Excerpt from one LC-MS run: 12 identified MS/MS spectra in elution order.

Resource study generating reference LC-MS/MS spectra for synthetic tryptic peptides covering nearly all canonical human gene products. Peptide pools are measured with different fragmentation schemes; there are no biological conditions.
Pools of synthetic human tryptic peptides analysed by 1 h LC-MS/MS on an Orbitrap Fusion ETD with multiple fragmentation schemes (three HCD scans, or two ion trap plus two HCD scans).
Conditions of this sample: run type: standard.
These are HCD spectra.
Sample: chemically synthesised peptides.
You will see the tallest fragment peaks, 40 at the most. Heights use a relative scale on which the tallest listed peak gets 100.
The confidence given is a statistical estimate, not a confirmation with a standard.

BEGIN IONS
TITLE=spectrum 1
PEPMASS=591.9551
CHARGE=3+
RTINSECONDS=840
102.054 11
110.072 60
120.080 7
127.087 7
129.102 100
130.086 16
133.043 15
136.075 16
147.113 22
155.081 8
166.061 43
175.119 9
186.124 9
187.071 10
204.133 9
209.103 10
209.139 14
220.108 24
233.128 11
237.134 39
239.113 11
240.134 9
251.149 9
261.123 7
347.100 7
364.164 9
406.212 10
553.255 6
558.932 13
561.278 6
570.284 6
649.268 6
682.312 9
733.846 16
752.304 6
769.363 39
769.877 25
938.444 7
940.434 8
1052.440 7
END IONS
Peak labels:
* 102.054 = imm E
* 110.072 = imm H
* 120.080 = imm F
* 129.102 = y1-H2O
* 130.086 = y1-NH3
* 133.043 = imm C(cam)
* 147.113 = y1
* 209.139 = a2
* 237.134 = b2
* 347.100 = internal C[+57.0215]GE
* 406.212 = y3
* 558.932 = y14^3
* 733.846 = y12^2
* 752.304 = y6
* 769.363 = y13^2
Proposed sequence: VHAGERPFKC[+57.0215]GEC[+57.0215]VK (probable, 90%)
Mass error: -0.9 ppm | Matched intensity: 57%

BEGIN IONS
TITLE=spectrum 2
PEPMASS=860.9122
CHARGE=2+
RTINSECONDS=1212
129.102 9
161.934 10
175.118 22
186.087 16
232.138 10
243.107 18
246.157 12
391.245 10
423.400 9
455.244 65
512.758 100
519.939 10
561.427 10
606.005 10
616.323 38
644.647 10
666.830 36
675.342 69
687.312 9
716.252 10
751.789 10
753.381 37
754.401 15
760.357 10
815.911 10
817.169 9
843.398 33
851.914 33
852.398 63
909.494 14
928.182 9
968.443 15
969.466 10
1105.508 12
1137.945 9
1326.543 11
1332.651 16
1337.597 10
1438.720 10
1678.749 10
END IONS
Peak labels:
* 175.118 = y1
* 186.087 = b2
* 243.107 = b3
* 246.157 = y2
* 455.244 = y7^2
* 512.758 = y8^2
* 616.323 = y5
* 666.830 = y11-NH3^2
* 675.342 = y11^2
* 753.381 = y6
* 851.914 = precursor-H2O^2
* 852.398 = precursor-NH3^2
* 909.494 = y7
* 968.443 = b9
* 1105.508 = b10
* 1332.651 = y11-NH3
Proposed sequence: GQGEPLDDRHPLC[+57.0215]AR (secure, 99%)
Mass error: -0.7 ppm | Matched intensity: 68%

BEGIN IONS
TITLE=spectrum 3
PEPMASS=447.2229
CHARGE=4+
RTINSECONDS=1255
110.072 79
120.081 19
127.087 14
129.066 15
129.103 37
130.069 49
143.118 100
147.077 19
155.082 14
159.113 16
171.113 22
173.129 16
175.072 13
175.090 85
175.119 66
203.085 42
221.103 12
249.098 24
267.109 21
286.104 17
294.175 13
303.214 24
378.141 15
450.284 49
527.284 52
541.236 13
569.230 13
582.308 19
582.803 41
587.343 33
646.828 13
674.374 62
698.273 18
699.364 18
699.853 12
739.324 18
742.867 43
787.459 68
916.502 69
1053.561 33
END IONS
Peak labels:
* 110.072 = imm H
* 120.081 = imm F
* 143.118 = internal AV-CO
* 147.077 = internal SS-CO
* 171.113 = internal AV
* 175.072 = internal SS
* 175.090 = a2
* 175.119 = y1
* 203.085 = b2
* 249.098 = internal HE-H2O
* 267.109 = internal HE
* 294.175 = y4^2
* 303.214 = y2
* 450.284 = y3
* 527.284 = y8^2
* 582.308 = y9-H2O^2
* 582.803 = y9-NH3^2
* 587.343 = y4
* 646.828 = y10-H2O^2
* 674.374 = y5
* 742.867 = y12^2
* 787.459 = y6
* 916.502 = y7
* 1053.561 = y8
Proposed sequence: MAVSSEQHELSHFKR (secure, 99%)
Mass error: -0.2 ppm | Matched intensity: 77%

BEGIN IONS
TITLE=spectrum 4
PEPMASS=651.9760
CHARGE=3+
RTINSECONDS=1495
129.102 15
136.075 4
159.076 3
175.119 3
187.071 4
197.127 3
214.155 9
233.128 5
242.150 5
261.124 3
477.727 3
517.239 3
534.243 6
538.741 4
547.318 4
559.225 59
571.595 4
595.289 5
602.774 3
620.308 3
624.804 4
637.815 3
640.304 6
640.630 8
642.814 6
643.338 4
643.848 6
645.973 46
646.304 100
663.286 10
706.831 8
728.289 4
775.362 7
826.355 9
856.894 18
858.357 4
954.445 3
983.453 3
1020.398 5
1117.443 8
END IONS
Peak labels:
* 136.075 = imm Y
* 175.119 = y1
* 214.155 = a2
* 242.150 = b2
* 477.727 = y7^2
* 517.239 = y12^3
* 534.243 = y4
* 571.595 = y13^3
* 637.815 = b10-NH3^2
* 645.973 = precursor-H2O^3
* 646.304 = precursor-NH3^3
* 663.286 = y5
* 706.831 = y11^2
* 775.362 = y12^2
* 826.355 = y6
* 856.894 = y13^2
* 954.445 = y7
* 983.453 = b8-NH3
Proposed sequence: QIYHSELEKYEQAC[+57.0215]R (secure, 99%)
Mass error: +0.6 ppm | Matched intensity: 60%

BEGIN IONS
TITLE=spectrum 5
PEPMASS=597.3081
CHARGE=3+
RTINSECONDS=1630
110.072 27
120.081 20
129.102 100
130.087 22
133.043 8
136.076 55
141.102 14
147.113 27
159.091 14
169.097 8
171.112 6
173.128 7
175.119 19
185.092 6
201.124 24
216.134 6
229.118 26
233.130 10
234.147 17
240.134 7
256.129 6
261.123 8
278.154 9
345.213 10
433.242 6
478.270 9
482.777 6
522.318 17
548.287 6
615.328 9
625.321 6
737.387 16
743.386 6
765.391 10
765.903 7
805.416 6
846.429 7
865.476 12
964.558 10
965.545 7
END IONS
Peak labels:
* 110.072 = imm H
* 129.102 = y1-H2O
* 130.087 = y1-NH3
* 136.076 = imm Y
* 147.113 = y1
* 233.130 = a2
* 256.129 = internal PAS
* 261.123 = b2
* 278.154 = y2
* 478.270 = y4
* 548.287 = y9-NH3^2
* 615.328 = y5
* 743.386 = y6
* 765.391 = y13^2
* 805.416 = y14-NH3^2
Proposed sequence: YPASMKQLQQHSLMK (probable, 90%)
Mass error: +0.5 ppm | Matched intensity: 52%

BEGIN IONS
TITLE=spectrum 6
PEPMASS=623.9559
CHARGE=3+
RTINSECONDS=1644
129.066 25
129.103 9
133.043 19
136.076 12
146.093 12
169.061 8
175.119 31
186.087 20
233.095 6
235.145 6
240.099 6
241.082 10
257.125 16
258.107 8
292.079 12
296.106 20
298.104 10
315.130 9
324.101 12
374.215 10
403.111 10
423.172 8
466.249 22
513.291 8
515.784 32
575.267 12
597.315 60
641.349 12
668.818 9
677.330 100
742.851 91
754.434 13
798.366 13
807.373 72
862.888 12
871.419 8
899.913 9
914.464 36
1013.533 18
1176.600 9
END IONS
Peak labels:
* 129.066 = b2
* 133.043 = imm C(cam)
* 136.076 = imm Y
* 175.119 = y1
* 186.087 = internal GQ
* 240.099 = b3-NH3
* 257.125 = b3
* 258.107 = internal QE
* 292.079 = internal MC[+57.0215]
* 296.106 = internal C[+57.0215]Y-CO
* 315.130 = internal GQE
* 324.101 = internal C[+57.0215]Y
* 374.215 = y3
* 423.172 = internal C[+57.0215]YV
* 466.249 = y7^2
* 513.291 = y4-NH3
* 515.784 = y8^2
* 597.315 = y9^2
* 641.349 = y5-NH3
* 668.818 = y10-NH3^2
* 677.330 = y10^2
* 742.851 = y11^2
* 754.434 = y6-NH3
* 798.366 = y12-H2O^2
* 807.373 = y12^2
* 862.888 = y13-NH3^2
* 899.913 = y14^2
* 914.464 = y7-NH3
* 1013.533 = y8-NH3
* 1176.600 = y9-NH3
Proposed sequence: AGQEMC[+57.0215]YVC[+57.0215]LQRAQR (secure, 99%)
Mass error: +0.8 ppm | Matched intensity: 89%

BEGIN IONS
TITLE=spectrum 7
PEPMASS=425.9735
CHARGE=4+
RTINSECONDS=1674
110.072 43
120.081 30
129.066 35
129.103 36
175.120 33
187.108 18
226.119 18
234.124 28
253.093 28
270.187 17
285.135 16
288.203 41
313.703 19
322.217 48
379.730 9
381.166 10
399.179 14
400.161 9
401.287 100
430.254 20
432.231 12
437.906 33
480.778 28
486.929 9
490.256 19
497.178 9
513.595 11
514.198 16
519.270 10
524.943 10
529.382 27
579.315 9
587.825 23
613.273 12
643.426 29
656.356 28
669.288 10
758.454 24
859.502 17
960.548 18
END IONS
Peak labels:
* 110.072 = imm H
* 120.081 = imm F
* 129.066 = b2
* 175.120 = y1
* 253.093 = internal HD
* 285.135 = internal FH
* 288.203 = y2
* 313.703 = y5-NH3^2
* 322.217 = y5^2
* 379.730 = y6^2
* 399.179 = internal NFH
* 400.161 = internal FHD
* 401.287 = y3
* 430.254 = y7^2
* 437.906 = y11^3
* 480.778 = y8^2
* 486.929 = y12^3
* 524.943 = y13^3
* 529.382 = y4
* 579.315 = y10-NH3^2
* 587.825 = y10^2
* 643.426 = y5
* 656.356 = y11^2
* 758.454 = y6
* 859.502 = y7
* 960.548 = y8
Proposed sequence: GANFHDVTTDNKLLR (secure, 99%)
Mass error: +0.4 ppm | Matched intensity: 75%

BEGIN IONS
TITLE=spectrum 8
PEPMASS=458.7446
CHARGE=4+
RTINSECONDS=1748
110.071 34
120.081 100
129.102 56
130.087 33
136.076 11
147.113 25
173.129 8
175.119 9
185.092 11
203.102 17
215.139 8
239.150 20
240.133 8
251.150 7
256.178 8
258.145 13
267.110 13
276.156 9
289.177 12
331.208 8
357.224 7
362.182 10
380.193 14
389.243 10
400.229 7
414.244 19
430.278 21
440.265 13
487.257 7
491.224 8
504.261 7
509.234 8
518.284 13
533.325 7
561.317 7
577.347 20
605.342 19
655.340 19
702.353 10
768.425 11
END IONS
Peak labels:
* 110.071 = imm H
* 120.081 = b2-NH3^2
* 129.102 = y1-H2O
* 130.087 = y1-NH3
* 147.113 = y1
* 185.092 = internal TT-H2O
* 203.102 = internal TT
* 239.150 = b2-NH3
* 251.150 = internal LH
* 256.178 = b2
* 258.145 = y2-H2O
* 267.110 = internal HE
* 276.156 = y2
* 357.224 = b3
* 362.182 = internal LHE-H2O
* 380.193 = internal LHE
* 389.243 = y3
* 440.265 = b4-H2O
* 504.261 = y8-H2O^2
* 509.234 = internal HELE
* 518.284 = y4
* 577.347 = a5
* 605.342 = b5
* 655.340 = y5
* 768.425 = y6
Proposed sequence: VRTTFTTEQLHELEK (secure, 99%)
Mass error: +0.9 ppm | Matched intensity: 77%

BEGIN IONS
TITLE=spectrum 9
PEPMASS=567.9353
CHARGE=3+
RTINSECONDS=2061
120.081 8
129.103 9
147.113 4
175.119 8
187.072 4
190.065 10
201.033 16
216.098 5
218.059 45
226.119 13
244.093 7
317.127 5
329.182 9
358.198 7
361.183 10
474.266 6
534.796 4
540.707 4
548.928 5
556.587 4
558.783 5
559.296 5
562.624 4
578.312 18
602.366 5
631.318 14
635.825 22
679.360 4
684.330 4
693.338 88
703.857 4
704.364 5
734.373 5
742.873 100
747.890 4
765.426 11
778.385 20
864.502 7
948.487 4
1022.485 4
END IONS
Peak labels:
* 120.081 = imm F
* 175.119 = y1
* 187.072 = internal GE
* 190.065 = a2
* 218.059 = b2
* 317.127 = b3
* 361.183 = y3
* 474.266 = y4
* 534.796 = y9^2
* 548.928 = y14^3
* 578.312 = y10^2
* 602.366 = y5
* 635.825 = y11^2
* 684.330 = y12-H2O^2
* 693.338 = y12^2
* 742.873 = y13^2
* 765.426 = y6
* 864.502 = y7
Proposed sequence: GC[+57.0215]VDDSGFVYKLGER (secure, 99%)
Mass error: +0.7 ppm | Matched intensity: 70%

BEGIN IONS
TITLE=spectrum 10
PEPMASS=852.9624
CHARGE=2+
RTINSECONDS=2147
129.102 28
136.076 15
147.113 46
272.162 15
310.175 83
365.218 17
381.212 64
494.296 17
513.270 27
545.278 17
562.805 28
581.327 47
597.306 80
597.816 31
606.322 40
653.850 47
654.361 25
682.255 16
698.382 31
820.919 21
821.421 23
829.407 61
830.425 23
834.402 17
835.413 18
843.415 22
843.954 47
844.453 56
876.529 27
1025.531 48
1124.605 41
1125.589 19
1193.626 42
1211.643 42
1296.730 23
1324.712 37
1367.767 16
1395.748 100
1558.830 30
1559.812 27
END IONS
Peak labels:
* 129.102 = y1-H2O
* 136.076 = imm Y
* 147.113 = y1
* 272.162 = internal SIA
* 310.175 = y2
* 381.212 = y3
* 494.296 = y4
* 513.270 = b9^2
* 562.805 = b10^2
* 581.327 = y5
* 597.306 = b11-H2O^2
* 606.322 = b11^2
* 653.850 = b12-H2O^2
* 698.382 = b13^2
* 829.407 = b7
* 843.954 = precursor-H2O^2
* 844.453 = precursor-NH3^2
* 876.529 = y8
* 1025.531 = b9
* 1124.605 = b10
* 1193.626 = b11-H2O
* 1211.643 = b11
* 1296.730 = a12
* 1324.712 = b12
* 1367.767 = a13
* 1395.748 = b13
* 1558.830 = b14
Proposed sequence: AREEEITPVVSIAYK (secure, 99%)
Mass error: +0.5 ppm | Matched intensity: 81%

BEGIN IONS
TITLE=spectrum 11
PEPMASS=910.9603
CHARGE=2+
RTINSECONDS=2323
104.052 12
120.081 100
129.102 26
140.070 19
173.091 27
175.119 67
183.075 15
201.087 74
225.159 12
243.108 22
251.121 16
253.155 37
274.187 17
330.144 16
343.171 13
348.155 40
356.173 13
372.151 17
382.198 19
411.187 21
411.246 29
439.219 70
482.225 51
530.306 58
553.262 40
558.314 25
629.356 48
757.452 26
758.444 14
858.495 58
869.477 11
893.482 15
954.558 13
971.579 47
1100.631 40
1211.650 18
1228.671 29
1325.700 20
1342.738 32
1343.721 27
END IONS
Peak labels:
* 104.052 = imm M
* 120.081 = imm F
* 173.091 = a2
* 175.119 = y1
* 183.075 = b2-H2O
* 201.087 = b2
* 243.108 = internal NQ
* 274.187 = y2
* 330.144 = b3-H2O
* 348.155 = b3
* 356.173 = internal AFH
* 372.151 = internal NQE
* 411.246 = y3
* 558.314 = y4
* 629.356 = y5
* 757.452 = y6
* 858.495 = y7
* 954.558 = y8-NH3
* 971.579 = y8
* 1100.631 = y9
* 1211.650 = y10-NH3
* 1228.671 = y10
* 1325.700 = y11-NH3
Proposed sequence: EAFMNQEITKAFHVR (secure, 99%)
Mass error: +1.2 ppm | Matched intensity: 62%

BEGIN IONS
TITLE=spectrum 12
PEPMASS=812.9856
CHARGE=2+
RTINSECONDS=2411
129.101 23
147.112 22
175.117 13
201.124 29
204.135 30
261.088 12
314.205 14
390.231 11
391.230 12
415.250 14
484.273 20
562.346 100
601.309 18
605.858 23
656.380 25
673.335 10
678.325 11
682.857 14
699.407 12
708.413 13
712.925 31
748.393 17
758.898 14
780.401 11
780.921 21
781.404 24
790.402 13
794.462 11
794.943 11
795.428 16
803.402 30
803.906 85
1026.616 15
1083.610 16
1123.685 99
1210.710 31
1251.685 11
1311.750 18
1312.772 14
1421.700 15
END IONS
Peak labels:
* 175.117 = y1
* 201.124 = b2
* 314.205 = b3
* 415.250 = b4
* 484.273 = b5-H2O
* 562.346 = y10^2
* 605.858 = y11^2
* 656.380 = y12^2
* 712.925 = y13^2
* 1026.616 = y9
* 1123.685 = y10
* 1210.710 = y11
* 1311.750 = y12
Proposed sequence: SLLTSPPAEKLVLTR (probable, 90%)
Mass error: +0.4 ppm | Matched intensity: 47%